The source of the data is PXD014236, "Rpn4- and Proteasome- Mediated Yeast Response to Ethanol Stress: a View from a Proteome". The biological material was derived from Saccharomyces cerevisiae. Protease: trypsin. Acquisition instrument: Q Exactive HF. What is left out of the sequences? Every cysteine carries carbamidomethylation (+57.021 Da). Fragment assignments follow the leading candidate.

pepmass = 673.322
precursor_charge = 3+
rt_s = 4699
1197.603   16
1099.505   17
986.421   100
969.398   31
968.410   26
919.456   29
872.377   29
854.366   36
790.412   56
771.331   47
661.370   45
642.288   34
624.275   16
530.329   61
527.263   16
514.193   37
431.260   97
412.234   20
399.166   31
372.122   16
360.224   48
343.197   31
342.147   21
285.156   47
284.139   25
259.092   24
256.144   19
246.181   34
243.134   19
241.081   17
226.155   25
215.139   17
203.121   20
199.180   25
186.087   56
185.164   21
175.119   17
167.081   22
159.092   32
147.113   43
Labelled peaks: [(147.11, "y1"), (246.18, "y2"), (360.22, "y3"), (431.26, "y4"), (530.33, "y5"), (661.37, "y6"), (790.41, "y7"), (919.46, "y8"), (226.16, "b2"), (412.23, "b3"), (527.26, "b4"), (642.29, "b5"), (771.33, "b6"), (872.38, "b7"), (986.42, "b8"), (1099.51, "b9"), (343.20, "y3-NH3"), (624.28, "b5-H2O"), (854.37, "b7-H2O"), (968.41, "b8-H2O"), (969.40, "b8-NH3"), (186.09, "int. AN"), (215.14, "int. LE-CO"), (241.08, "int. EE-H2O"), (243.13, "int. LE"), (256.14, "int. PW-CO"), (259.09, "int. EE"), (284.14, "int. PW"), (285.16, "int. VAN"), (399.17, "int. PWD"), (514.19, "int. PWDD"), (159.09, "Imm-W")]
Likeliest peptide: KPWDDETNLEEMVANVK [secure]
Molecular formula: C87H136N22O31S; Calculated mass: 2016.9463 Da; Share of listed intensity explained: 88%; Bonds covered: 15 of 16; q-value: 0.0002; Protein match: Elongation factor 1-beta (EFB1, P32471); Position in protein: 128-144; Protein's organism: Saccharomyces cerevisiae; Termini: one end was not made by the enzyme; Order not shown by the fragments: K1-P2